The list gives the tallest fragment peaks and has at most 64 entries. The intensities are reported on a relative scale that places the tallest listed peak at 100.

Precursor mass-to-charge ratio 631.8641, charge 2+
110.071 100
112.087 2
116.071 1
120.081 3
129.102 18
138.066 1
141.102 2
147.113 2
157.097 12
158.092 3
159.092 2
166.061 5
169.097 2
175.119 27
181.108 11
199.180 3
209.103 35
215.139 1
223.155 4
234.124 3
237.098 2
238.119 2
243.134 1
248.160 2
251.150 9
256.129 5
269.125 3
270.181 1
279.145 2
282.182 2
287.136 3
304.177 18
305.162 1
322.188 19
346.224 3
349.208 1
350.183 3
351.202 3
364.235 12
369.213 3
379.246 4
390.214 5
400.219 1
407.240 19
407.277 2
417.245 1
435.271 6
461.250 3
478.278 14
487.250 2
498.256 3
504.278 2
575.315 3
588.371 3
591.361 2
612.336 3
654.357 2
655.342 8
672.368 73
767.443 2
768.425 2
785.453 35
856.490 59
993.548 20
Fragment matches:
| m/z | ion |
|---|---|
| 175.119 | y_1 +R |
| 417.245 | y_3 +LE |
| 504.278 | y_4 +S |
| 575.315 | y_5 +A |
| 672.368 | y_6 +P |
| 785.453 | y_7 +L |
| 856.490 | y_8 +A |
| 993.548 | y_9 +H |
| 157.097 | b_1 +[Carbamyl]-L |
| 270.181 | b_2 +I |
| 407.240 | b_3 +H |
| 478.278 | b_4 +A |
| 591.361 | b_5 +L |
| 158.092 | y_1-NH3 |
| 287.136 | y_2-NH3 |
| 400.219 | y_3-NH3 |
| 487.250 | y_4-NH3 |
| 654.357 | y_6-H2O |
| 655.342 | y_6-NH3 |
| 767.443 | y_7-H2O |
| 768.425 | y_7-NH3 |
| 129.102 | a_1 |
| 379.246 | a_3 |
| 141.102 | int. PA-CO |
| 169.097 | int. PA |
| 181.108 | int. HA-CO |
| 209.103 | int. HA |
| 215.139 | int. LE-CO |
| 223.155 | int. IH-CO |
| 238.119 | int. PAS-H2O |
| 243.134 | int. LE |
| 251.150 | int. IH |
| 256.129 | int. PAS |
| 282.182 | int. ALP |
| 322.188 | int. IHA |
| 369.213 | int. LPAS |
| 435.271 | int. IHAL |
| 498.256 | int. PASLE |
| 110.071 | imm H |
| 112.087 | imm R-NH3 |
Candidates, best first: {"[Carbamyl]-LIHALPASLER": "firm, 99%"}
Elemental formula: C56H95N17O16; Monoisotopic mass: 1261.7143 Da; Share of listed intensity explained: 86%; Cleavages seen: 9 of 10; Protein's organism: Homo sapiens; Observed mass: 1261.714 Da

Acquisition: organism=Homo sapiens. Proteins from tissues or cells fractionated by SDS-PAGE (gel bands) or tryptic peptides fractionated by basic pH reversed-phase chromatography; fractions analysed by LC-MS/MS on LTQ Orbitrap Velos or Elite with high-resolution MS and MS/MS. The sample: clinical group: histologically normal; time: adult; material: monocytes; extract: basic reversed-phase peptide fractionation; method: basic reversed-phase fractionation, LTQ Orbitrap Velos; fraction: 14. Cleaved with trypsin. Fragmentation = HCD.